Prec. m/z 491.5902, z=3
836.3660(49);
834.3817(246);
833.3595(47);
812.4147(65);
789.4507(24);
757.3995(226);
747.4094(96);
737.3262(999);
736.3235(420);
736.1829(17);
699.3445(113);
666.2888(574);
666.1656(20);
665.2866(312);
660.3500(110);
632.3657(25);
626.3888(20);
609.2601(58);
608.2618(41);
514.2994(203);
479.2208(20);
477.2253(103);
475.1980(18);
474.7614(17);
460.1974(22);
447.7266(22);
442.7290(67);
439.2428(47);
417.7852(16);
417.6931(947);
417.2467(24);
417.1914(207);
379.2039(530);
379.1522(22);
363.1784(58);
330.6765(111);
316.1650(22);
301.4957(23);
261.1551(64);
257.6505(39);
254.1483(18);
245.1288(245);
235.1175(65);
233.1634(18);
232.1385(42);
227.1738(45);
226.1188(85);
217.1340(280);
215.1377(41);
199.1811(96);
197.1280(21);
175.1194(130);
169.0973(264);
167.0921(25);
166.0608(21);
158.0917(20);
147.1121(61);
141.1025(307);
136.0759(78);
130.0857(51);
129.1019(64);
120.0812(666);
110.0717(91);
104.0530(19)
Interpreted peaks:
| m/z | ion |
|---|---|
| 104.0530 | immonium M |
| 110.0717 | immonium H |
| 120.0812 | immonium F |
| 129.1019 | y1-H2O |
| 130.0857 | y1-NH3 |
| 147.1121 | y1 |
| 233.1634 | a2 |
| 254.1483 | int(PGV) |
| 257.6505 | y5++ |
| 261.1551 | b2 |
| 379.2039 | y7-NH3++ |
| 417.2467 | y4 |
| 514.2994 | y5 |
| 699.3445 | b6 |
| 757.3995 | y7-NH3 |
| 812.4147 | b7 |
Candidate peptides: {"IFHTAELM(ox)PGVNK": "98%"}
Precursor mass error: -0.4 ppm
Bonds covered: 6 of 12
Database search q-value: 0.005
From protein: Pseudouridine-5'-phosphatase (PUDP, A0A8V0XCI7)
Position in protein: 97-109
Organism: Gallus gallus
Order taken from the database: I1-F2, H3-E6, G10-N12
Likely interfering peptide: FPAGMNMGR [z=2] - y1 175.1194, y2 232.1385, b2 245.1288, b3 316.1650, y3 363.1784, y5 608.2618, y6 665.2866, y7 736.3235

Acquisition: Experimental condition: organism: Gallus gallus; fraction: high-pH fraction 7. The peptides come from proteins digested with trypsin. How were the spectra acquired? On Q Exactive, using HCD.